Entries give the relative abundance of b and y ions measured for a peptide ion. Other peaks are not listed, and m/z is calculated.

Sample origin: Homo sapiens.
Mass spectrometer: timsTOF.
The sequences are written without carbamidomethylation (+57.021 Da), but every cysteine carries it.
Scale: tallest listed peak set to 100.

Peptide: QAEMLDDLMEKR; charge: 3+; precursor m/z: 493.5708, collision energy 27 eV
303.214 49 y2
396.208 40 y6^2+
432.257 100 y3
453.721 62 y7^2+
510.263 57 y8^2+
563.297 49 y4
573.270 52 b5
575.783 65 y9^2+
640.305 37 y10^2+
675.823 62 y11^2+
676.381 16 y5
791.408 14 y6
803.324 32 b7
906.435 31 y7
1019.519 32 y8
1150.559 45 y9

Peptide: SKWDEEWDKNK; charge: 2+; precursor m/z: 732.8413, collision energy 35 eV
216.134 100 b2
261.156 29 y2
389.251 45 y3
402.214 23 b3
504.278 19 y4
517.241 20 b4
690.357 59 y5
775.326 52 b6
819.400 16 y6
948.442 19 y7
961.405 56 b7
1063.469 27 y8
1076.432 42 b8
1204.527 42 b9
1249.548 26 y9
1318.570 18 b10

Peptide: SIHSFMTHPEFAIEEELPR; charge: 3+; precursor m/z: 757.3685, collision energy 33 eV
272.172 100 y2
338.182 61 b3
385.256 30 y3
425.214 28 b4
584.266 48 b10^2+
657.800 56 b11^2+
665.338 60 y11^2+
703.323 61 b6
733.867 47 y12^2+
772.384 45 y6
885.468 71 y7
923.446 32 y15^2+
941.430 68 b8
943.425 27 b16^2+
956.505 35 y8
966.962 58 y16^2+
1035.491 47 y17^2+
1103.573 29 y9
1329.668 23 y11

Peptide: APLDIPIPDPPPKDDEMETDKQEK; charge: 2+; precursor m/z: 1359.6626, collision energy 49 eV
510.292 100 b5
532.309 60 y4
720.429 30 b7
932.509 64 b9
1137.509 39 y9

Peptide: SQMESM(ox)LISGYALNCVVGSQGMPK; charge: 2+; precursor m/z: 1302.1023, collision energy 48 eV
244.166 71 y2
375.206 100 y3
476.181 77 b4
704.340 45 y7
710.248 46 b6
936.417 28 b8
1062.507 98 y10
1314.570 41 b12
1360.671 50 y13
1580.756 51 y15
1667.788 26 y16

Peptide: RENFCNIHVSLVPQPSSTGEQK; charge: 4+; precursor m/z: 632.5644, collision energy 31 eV
275.171 37 y2
404.214 25 y3
417.204 64 y8^2+
529.759 29 y10^2+
536.243 33 b8^2+
547.262 15 b4
585.777 78 b9^2+
629.293 100 b10^2+
649.315 28 y6
685.835 65 b11^2+
735.370 48 b12^2+
736.347 33 y7
797.415 31 y15^2+
821.336 18 b6
833.400 63 y8
896.452 31 b15^2+
934.420 17 b7
1071.479 24 b8
1170.547 18 b9